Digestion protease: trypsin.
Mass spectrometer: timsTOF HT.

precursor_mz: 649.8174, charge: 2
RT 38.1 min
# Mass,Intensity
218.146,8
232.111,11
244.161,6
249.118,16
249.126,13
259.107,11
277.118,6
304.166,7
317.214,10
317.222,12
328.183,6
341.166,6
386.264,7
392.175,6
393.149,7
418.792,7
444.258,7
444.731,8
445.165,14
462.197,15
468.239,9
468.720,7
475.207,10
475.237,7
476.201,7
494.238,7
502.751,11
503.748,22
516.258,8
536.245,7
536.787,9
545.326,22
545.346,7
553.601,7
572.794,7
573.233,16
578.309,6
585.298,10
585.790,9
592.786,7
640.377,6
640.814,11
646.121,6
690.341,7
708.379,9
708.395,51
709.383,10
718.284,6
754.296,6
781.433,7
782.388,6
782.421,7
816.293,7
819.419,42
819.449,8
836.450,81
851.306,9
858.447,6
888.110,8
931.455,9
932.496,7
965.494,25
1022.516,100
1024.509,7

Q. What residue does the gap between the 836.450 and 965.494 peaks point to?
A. Gap: 129.044 | Match: glutamate (E) | Residue mass: 129.043

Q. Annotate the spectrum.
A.
ion	m/z
y2	218.15
a2	249.13
b2-H2O	259.11
b2	277.12
y3	317.22
b4-H2O	445.17
int(FGEQ)	462.20
y9-H2O^2+	502.75
y5	545.33
b5-H2O	573.23
y10^2+	585.30
p-H2O^2+	640.81
y6	708.40
b6	754.30
y7-NH3	819.42
y7	836.45
b7-H2O	851.31
y8	965.49
y9	1022.52

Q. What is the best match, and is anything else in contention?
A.
1) EFGEQYDIVAK (prob. 0.99)

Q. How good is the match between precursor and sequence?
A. Against the calculated m/z of 649.8168, the error is +0.9 ppm.

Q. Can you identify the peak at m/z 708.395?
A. m/z 708.395 corresponds to y6, i.e. the last 6 residues (YDIVAK), charge 1+.